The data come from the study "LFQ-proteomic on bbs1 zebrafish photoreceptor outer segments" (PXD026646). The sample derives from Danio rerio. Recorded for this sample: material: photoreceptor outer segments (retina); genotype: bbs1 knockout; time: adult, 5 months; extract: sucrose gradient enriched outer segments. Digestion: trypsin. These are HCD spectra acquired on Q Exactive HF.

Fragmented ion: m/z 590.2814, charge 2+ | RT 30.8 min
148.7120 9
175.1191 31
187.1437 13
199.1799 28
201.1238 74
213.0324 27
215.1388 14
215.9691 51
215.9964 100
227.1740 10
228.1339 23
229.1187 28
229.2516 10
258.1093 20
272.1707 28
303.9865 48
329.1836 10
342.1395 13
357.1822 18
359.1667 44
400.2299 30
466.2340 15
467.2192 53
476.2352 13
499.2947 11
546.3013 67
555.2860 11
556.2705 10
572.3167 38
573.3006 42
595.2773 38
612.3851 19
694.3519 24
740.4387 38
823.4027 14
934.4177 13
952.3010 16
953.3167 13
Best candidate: DIQEVEAM[+15.9949]TK
ID confidence: 0.99
Modified residues: oxidation on M8
Calculated monoisotopic mass: 1178.5489 Da
Error: -0.6 ppm
Share of listed intensity explained: 28%
Bonds covered: 5 of 9
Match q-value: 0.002
Protein match: Leucine-rich PPR motif-containing protein, mitochondrial (lrpprc, A0A8N1TT16)
Residues: 1198-1207
Species: Danio rerio
Peak labels: 201.1238 -> a2 | 229.1187 -> b2 | 329.1836 -> a3 | 357.1822 -> b3 | 466.2340 -> y4 | 467.2192 -> y8-H2O++ | 476.2352 -> y8++ | 595.2773 -> y5 | 694.3519 -> y6 | 823.4027 -> y7 | 934.4177 -> y8-NH3